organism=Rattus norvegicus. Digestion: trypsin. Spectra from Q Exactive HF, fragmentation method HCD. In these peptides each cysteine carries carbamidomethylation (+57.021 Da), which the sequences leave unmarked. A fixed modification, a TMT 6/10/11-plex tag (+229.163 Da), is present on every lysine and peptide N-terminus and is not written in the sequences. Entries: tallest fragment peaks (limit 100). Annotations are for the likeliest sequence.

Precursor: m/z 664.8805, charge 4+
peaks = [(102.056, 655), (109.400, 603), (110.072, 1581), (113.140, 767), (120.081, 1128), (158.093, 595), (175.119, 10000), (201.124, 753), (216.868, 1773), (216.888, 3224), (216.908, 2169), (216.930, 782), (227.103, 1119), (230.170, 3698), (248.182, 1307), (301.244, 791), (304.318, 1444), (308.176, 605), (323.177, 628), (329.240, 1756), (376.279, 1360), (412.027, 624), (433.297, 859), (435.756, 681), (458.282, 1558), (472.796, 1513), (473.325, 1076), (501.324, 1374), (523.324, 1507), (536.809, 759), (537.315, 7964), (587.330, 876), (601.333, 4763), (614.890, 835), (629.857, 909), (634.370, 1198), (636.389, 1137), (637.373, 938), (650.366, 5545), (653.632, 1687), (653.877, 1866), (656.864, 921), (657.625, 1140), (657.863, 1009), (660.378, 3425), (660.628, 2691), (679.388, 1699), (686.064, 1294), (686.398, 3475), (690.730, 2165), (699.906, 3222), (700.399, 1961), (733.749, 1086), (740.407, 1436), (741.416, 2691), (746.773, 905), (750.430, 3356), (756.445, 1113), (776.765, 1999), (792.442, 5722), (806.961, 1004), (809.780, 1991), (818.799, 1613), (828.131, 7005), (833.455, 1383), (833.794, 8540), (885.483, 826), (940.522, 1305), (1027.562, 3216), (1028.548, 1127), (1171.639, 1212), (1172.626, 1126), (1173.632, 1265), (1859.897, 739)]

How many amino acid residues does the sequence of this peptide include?
Number of residues: 19.

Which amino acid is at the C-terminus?
R, that is, arginine.

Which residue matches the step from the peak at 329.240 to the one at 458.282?
The spacing comes out at 129.042. That corresponds to glutamate (E), residue mass 129.043.

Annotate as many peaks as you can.
175.119 [y1 +R] | 601.333 [y5] | 435.756 [y7²⁺ +IR] | 629.857 [y11²⁺] | 679.388 [y12²⁺ +V] | 792.442 [y14²⁺ +PE] | 690.730 [y16³⁺ +KE] | 733.749 [y17³⁺ +E] | 776.765 [y18³⁺ +E] | 329.240 [b1 +V] | 458.282 [b2 +E] | 587.330 [b3 +E] | 472.796 [b4²⁺ +K] | 537.315 [b5²⁺ +E] | 650.366 [b7²⁺ +PE] | 699.906 [b8²⁺ +V] | 750.430 [b9²⁺ +T] | 806.961 [b10²⁺ +I] | 686.064 [b14³⁺] | 828.131 [b18³⁺] | 158.093 [y1-NH3] | 740.407 [y6-NH3] | 940.522 [y8-NH3] | 1027.562 [y9-NH3] | 741.416 [b9-H2O²⁺] | 885.483 [b12-NH3²⁺] | 301.244 [a1] | 660.378 [parent-H2O⁴⁺] | 660.628 [parent-NH3⁴⁺] | 201.124 [int. VT] | 227.103 [int. EP] | 102.056 [Imm-E] | 230.170 [tag ion]

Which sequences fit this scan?
- VEEKEPEVTISSIRPISER, 0.99

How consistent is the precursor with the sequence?
Compared with the calculated m/z (664.8785), the error amounts to +3.0 ppm.

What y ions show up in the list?
y1, y5, y7, y11, y12, y14, y16, y17 and y18.

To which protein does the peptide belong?
ADP-ribosylation factor GTPase-activating protein 2 (Arfgap2, Q3MID3), residues 383 to 401 (shared; other genes: 1).